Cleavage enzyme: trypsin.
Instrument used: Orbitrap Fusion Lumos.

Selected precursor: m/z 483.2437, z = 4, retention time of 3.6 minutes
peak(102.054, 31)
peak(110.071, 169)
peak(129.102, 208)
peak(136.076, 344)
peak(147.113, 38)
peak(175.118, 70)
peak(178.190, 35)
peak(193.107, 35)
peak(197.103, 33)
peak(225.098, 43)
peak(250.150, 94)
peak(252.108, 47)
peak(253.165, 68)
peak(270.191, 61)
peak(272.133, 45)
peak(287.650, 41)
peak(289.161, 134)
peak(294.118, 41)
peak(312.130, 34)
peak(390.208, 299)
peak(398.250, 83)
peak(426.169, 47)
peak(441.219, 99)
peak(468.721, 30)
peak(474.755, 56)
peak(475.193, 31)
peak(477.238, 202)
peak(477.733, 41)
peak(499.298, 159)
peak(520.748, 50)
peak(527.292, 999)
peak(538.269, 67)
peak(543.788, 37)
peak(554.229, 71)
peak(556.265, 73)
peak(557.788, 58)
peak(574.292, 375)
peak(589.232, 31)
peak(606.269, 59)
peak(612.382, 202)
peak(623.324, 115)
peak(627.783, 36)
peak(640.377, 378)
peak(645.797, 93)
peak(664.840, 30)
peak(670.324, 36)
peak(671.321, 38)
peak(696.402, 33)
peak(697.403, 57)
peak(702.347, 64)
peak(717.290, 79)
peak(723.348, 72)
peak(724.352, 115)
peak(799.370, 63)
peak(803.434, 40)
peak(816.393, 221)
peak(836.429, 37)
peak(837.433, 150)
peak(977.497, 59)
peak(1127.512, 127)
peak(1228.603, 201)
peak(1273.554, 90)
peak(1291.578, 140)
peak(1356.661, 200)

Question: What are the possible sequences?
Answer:
1. LRQEIYSSHNQPSTGGR [confident, 99%]

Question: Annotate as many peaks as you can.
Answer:
m/z 102.054: immonium E
m/z 110.071: immonium H
m/z 136.076: immonium Y
m/z 175.118: y1
m/z 197.103: int(SH-CO)
m/z 225.098: int(SH)
m/z 252.108: int(HN)
m/z 253.165: b2-NH3
m/z 270.191: b2
m/z 272.133: y3-NH3
m/z 287.650: y6++
m/z 289.161: y3
m/z 294.118: int(SSH-H2O)
m/z 312.130: int(SSH)
m/z 390.208: y4
m/z 398.250: b3
m/z 426.169: int(SSHN)
m/z 468.721: y9-NH3++
m/z 475.193: int(YSSH)
m/z 477.238: y5
m/z 499.298: a4
m/z 520.748: y10++
m/z 527.292: b4
m/z 557.788: b9++
m/z 574.292: y6
m/z 612.382: a5
m/z 640.377: b5
m/z 645.797: y12++
m/z 670.324: b11-NH3++
m/z 702.347: y7
m/z 799.370: y8-NH3
m/z 803.434: b6
m/z 816.393: y8
m/z 977.497: b8
m/z 1127.512: y11
m/z 1228.603: b10
m/z 1273.554: y12-NH3
m/z 1356.661: b11

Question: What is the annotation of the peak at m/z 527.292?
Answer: mz=527.292; ion=b4; description=the first 4 residues (LRQE), charge 1+